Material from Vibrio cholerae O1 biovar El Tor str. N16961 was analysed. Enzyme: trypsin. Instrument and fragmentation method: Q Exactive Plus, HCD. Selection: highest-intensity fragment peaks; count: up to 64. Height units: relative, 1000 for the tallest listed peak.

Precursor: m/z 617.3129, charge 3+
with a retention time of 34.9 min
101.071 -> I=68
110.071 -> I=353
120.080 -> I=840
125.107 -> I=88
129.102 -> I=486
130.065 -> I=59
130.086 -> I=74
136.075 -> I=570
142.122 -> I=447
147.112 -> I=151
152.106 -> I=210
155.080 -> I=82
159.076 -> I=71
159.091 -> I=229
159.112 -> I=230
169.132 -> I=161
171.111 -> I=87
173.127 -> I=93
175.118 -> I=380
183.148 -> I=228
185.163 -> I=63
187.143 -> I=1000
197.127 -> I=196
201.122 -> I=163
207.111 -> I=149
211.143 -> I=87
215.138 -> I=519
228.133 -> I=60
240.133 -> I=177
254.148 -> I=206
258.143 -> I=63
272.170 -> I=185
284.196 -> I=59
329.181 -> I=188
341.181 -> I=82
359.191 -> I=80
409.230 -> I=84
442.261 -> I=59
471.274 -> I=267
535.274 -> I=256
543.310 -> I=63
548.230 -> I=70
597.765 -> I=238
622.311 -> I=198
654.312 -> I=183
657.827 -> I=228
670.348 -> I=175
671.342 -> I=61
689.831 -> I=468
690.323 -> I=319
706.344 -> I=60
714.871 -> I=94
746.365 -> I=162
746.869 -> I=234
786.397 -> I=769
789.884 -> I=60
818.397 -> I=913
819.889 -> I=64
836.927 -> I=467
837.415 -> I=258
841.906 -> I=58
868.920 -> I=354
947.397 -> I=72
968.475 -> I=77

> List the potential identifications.
LTGSLAIVMGAEGDGM[+15.9949]RR (probable); LTGSLAIVM[+15.9949]GAEGDGMRR (outside chance)

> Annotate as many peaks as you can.
175.12 y1, 187.14 a2, 197.13 b2-H2O, 215.14 b2, 240.13 int. GSL-H2O, 254.15 b3-H2O, 258.14 int. GSL, 284.20 int. AIV, 329.18 int. GSLA, 341.18 b4-H2O, 359.19 b4, 471.27 y4-CH4SO, 535.27 y4, 543.31 b6, 548.23 y10^2, 597.77 y11^2, 622.31 y12-CH4SO^2, 654.31 y12^2, 657.83 y13-CH4SO^2, 689.83 y13^2, 746.37 y14^2, 746.87 y14^2+i, 786.40 y16-CH4SO^2, 789.88 y15^2, 818.40 y16^2, 868.92 y17^2, 947.40 y9-NH3

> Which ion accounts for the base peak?
The peak at m/z 187.143 is a2: the first 2 residues (LT), charge 1+, minus CO.

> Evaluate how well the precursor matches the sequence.
Referenced to the computed m/z of 617.3135, the error is -0.9 ppm.

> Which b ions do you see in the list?
b2, b4 and b6.